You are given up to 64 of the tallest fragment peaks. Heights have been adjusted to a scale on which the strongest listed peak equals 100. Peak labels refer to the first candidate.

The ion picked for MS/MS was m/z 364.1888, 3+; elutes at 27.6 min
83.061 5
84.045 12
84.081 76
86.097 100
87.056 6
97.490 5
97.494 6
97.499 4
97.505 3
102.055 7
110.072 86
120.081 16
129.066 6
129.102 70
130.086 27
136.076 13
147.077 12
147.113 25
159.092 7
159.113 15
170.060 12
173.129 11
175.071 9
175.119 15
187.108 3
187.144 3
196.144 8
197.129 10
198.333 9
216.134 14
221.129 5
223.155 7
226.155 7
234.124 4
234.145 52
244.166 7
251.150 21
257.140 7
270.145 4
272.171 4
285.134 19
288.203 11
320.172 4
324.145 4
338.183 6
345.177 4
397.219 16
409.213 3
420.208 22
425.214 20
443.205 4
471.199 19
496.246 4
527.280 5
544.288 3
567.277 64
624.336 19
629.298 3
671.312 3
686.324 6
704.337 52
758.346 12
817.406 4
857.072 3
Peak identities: 86.10 = immonium L/I, 110.07 = immonium H, 84.08 = immonium K-17, 129.10 = y1-18, 567.28 = y5, 234.15 = y2, 704.34 = y6, 130.09 = y1-17, 147.11 = y1, 420.21 = y4, 251.15 = int. LH, 425.21 = int. SSLH, 285.13 = int. HF, 471.20 = int. HFGE, 120.08 = immonium F, 159.11 = a2, 216.13 = y2-18, 147.08 = int. SS-28, 84.05 = immonium E-18, 175.07 = int. SS, 102.06 = immonium E, 257.14 = int. HF-28, 223.16 = int. LH-28, 338.18 = int. SLH, 686.32 = y6-18, 496.25 = y9(2+), 320.17 = int. SLH-18, 345.18 = y3-18, 187.11 = b2, 409.21 = y7(2+)
Call: VSSLHFGESK, probability 99%
Modified residues: none
Calculated monoisotopic mass: 1089.5455 Da
Error: -0.8 ppm
Bonds covered: 8 of 9
Source protein: Single-strand binding protein (A0A3Q0KRK1)
Residues: 45-54
Organism: Schistosoma mansoni
Neutral mass: 1089.545 Da

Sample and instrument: Material from Schistosoma mansoni was analysed. Sample details: material: esophageal fragment; time: adult, 45 days after mouse infection. Cleaved with trypsin.